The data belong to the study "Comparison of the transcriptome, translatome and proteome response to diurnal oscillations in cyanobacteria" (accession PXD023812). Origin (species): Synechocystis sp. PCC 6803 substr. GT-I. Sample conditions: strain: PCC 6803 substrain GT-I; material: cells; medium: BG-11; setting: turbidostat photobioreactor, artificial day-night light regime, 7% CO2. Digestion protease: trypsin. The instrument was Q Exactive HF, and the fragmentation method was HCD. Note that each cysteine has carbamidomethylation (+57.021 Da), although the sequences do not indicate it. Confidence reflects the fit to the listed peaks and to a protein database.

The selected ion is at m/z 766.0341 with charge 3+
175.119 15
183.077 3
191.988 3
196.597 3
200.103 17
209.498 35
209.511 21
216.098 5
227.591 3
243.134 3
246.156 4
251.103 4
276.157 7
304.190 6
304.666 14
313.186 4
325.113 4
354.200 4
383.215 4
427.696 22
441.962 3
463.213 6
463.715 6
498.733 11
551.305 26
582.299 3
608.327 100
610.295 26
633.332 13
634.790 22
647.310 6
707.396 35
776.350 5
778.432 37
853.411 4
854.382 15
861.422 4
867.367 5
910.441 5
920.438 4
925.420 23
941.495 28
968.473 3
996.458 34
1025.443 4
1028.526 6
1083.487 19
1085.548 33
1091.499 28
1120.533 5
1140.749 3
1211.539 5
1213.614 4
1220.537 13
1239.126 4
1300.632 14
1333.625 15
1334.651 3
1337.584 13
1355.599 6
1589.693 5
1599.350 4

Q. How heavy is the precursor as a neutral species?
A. It is 2295.080 Da, since (m/z − 1.00728) × 3 gives that value.

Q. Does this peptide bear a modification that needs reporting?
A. Yes - cyclisation to pyroglutamate on the N-terminus and oxidation on M8.

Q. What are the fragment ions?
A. 175.119: y1; 246.156: y2; 383.215: y3; 551.305: y5; 276.157: y5++; 608.327: y6; 304.666: y6++; 707.396: y7; 354.200: y7++; 778.432: y8; 941.495: y9; 1028.526: y10; 1085.548: y11; 1213.614: y12; 1300.632: y13; 610.295: b6; 854.382: b8; 427.696: b8++; 925.420: b9; 463.213: b9++; 996.458: b10; 498.733: b10++; 1083.487: b11; 1211.539: b12; 634.790: b13++; 1355.599: b14; 1589.693: b16; 861.422: b9-CH4SO; 1337.584: b14-H2O; 582.299: a6; 216.098: internal-SQ; 251.103: internal-SY; 463.715: b9++ isotope

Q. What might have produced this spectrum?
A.
#1 (-17.03)-QDGARVPM(+15.99)AASQGSYAVGPAHAR: 99%